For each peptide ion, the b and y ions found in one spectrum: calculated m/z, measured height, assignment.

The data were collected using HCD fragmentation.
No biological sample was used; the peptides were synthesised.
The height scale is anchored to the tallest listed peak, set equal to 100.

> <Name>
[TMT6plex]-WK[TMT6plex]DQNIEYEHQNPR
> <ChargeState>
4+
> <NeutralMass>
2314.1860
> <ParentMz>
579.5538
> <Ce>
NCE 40
ProductMz & Int. & Ion \\
175.119 & 14 & y1 \\
272.172 & 19 & y2 \\
326.170 & 18 & y5++ \\
386.215 & 14 & y3 \\
387.257 & 11 & b2++ \\
416.250 & 4 & b1 \\
444.771 & 55 & b3++ \\
472.223 & 2 & y7++ \\
508.800 & 35 & b4++ \\
514.273 & 40 & y4 \\
565.822 & 100 & b5++ \\
601.314 & 2 & b10+++ \\
622.364 & 23 & b6++ \\
651.332 & 35 & y5 \\
686.885 & 53 & b7++ \\
768.417 & 10 & b8++ \\
780.375 & 16 & y6 \\
832.938 & 9 & b9++ \\
888.534 & 3 & b3 \\
901.467 & 1 & b10++ \\
943.438 & 20 & y7 \\
1016.593 & 1 & b4 \\
1072.481 & 13 & y8 \\
1130.636 & 3 & b5 \\
1185.565 & 2 & y9 \\
1372.763 & 1 & b7 \\

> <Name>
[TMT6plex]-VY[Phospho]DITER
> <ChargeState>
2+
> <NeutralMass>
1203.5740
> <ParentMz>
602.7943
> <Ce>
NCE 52
ProductMz & Int. & Ion \\
175.119 & 100 & y1 \\
304.162 & 14 & y2 \\
329.239 & 42 & b1 \\
405.209 & 11 & y3 \\
518.293 & 28 & y4 \\
572.268 & 21 & b2 \\
633.320 & 3 & y5 \\
687.295 & 70 & b3 \\

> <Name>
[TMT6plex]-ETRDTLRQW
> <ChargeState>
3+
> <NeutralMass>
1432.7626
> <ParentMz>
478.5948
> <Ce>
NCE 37
ProductMz & Int. & Ion \\
205.097 & 21 & y1 \\
308.684 & 20 & b3++ \\
333.156 & 7 & y2 \\
359.213 & 100 & b1 \\
366.198 & 58 & b4++ \\
416.722 & 37 & b5++ \\
460.260 & 29 & b2 \\
473.264 & 41 & b6++ \\
489.257 & 28 & y3 \\
538.286 & 95 & y8++ \\
551.314 & 38 & b7++ \\
602.341 & 37 & y4 \\
703.389 & 55 & y5 \\
818.416 & 42 & y6 \\
945.520 & 7 & b6 \\

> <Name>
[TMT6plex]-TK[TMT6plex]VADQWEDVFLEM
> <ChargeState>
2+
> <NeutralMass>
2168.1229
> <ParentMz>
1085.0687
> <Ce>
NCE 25
ProductMz & Int. & Ion \\
279.101 & 4 & y2 \\
331.218 & 2 & b1 \\
392.185 & 2 & y3 \\
539.253 & 5 & y4 \\
644.377 & 3 & b7++ \\
688.476 & 1 & b2 \\
708.898 & 9 & b8++ \\
766.411 & 46 & b9++ \\
787.544 & 1 & b3 \\
815.946 & 83 & b10++ \\
858.581 & 2 & b4 \\
889.480 & 100 & b11++ \\
946.022 & 63 & b12++ \\
973.608 & 12 & b5 \\
1010.543 & 70 & b13++ \\
1101.667 & 2 & b6 \\
1196.529 & 2 & y9 \\
1287.746 & 2 & b7 \\
1416.789 & 2 & b8 \\
1630.884 & 2 & b10 \\

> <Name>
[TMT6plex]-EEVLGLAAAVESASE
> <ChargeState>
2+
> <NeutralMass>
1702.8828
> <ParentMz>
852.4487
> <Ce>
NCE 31
ProductMz & Int. & Ion \\
148.060 & 15 & y1 \\
235.092 & 46 & y2 \\
306.130 & 4 & y3 \\
393.162 & 12 & y4 \\
488.255 & 8 & b2 \\
522.204 & 15 & y5 \\
587.324 & 19 & b3 \\
700.408 & 35 & b4 \\
757.429 & 50 & b5 \\
870.513 & 73 & b6 \\
941.551 & 62 & b7 \\
1012.588 & 69 & b8 \\
1083.625 & 100 & b9 \\
1182.693 & 27 & b10 \\
1311.736 & 15 & b11 \\

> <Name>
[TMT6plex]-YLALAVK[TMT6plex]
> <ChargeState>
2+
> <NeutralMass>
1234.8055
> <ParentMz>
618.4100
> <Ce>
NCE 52
ProductMz & Int. & Ion \\
376.276 & 42 & y1 \\
393.234 & 100 & b1 \\
475.344 & 15 & y2 \\
506.318 & 61 & b2 \\
546.381 & 12 & y3 \\
577.355 & 60 & b3 \\
659.465 & 3 & y4 \\
690.439 & 17 & b4 \\
730.502 & 3 & y5 \\
761.476 & 5 & b5 \\
843.586 & 1 & y6 \\

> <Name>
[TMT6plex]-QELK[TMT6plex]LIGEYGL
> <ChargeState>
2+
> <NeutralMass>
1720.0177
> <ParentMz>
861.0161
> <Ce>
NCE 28
ProductMz & Int. & Ion \\
189.123 & 1 & y2 \\
352.187 & 5 & y3 \\
358.229 & 10 & b1 \\
487.271 & 11 & b2 \\
535.852 & 21 & b5++ \\
538.251 & 3 & y5 \\
592.394 & 79 & b6++ \\
600.355 & 4 & b3 \\
620.905 & 15 & b7++ \\
651.335 & 4 & y6 \\
685.426 & 100 & b8++ \\
764.419 & 2 & y7 \\
766.958 & 88 & b9++ \\
795.469 & 43 & b10++ \\
957.613 & 6 & b4 \\
1070.697 & 5 & b5 \\
1121.677 & 4 & y8 \\
1183.781 & 5 & b6 \\
1234.761 & 5 & y9 \\
1363.803 & 4 & y10 \\

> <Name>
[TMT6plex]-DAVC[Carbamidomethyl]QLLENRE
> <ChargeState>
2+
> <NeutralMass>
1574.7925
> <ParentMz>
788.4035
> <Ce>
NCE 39
ProductMz & Int. & Ion \\
148.060 & 2 & y1 \\
304.162 & 13 & y2 \\
345.197 & 100 & b1 \\
416.234 & 73 & b2 \\
418.204 & 74 & y3 \\
515.303 & 74 & b3 \\
547.247 & 11 & y4 \\
660.331 & 10 & y5 \\
675.333 & 35 & b4 \\
714.877 & 7 & b10++ \\
773.415 & 11 & y6 \\
803.392 & 61 & b5 \\
901.474 & 6 & y7 \\
916.476 & 36 & b6 \\
1029.560 & 12 & b7 \\
1061.504 & 17 & y8 \\
1158.603 & 8 & b8 \\
1160.573 & 9 & y9 \\
1231.610 & 34 & y10 \\
1272.646 & 4 & b9 \\